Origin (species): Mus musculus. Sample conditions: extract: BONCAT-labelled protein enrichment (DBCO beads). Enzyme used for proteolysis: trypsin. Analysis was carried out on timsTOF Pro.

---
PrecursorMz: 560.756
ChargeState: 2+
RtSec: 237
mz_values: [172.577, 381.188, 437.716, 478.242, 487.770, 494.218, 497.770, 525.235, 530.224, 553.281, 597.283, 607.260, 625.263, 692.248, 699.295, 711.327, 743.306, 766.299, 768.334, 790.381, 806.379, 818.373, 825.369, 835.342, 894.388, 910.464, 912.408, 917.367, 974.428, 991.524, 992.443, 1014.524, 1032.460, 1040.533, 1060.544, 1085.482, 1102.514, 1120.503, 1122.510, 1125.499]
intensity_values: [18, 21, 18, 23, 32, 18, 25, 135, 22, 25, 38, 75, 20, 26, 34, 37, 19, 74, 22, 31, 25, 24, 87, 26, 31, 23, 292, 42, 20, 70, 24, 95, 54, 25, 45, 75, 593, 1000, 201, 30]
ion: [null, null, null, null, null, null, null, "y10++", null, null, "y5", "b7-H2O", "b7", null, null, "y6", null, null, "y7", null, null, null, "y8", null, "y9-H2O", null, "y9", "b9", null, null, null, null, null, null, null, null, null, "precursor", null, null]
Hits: {"AHSGGNTYEGK": 0.99}
Matched intensity: 51% | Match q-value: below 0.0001 | Protein: Paternally-expressed gene 3 protein (Peg3, Q3URU2) | Location: 704-714 | Protein's organism: Mus musculus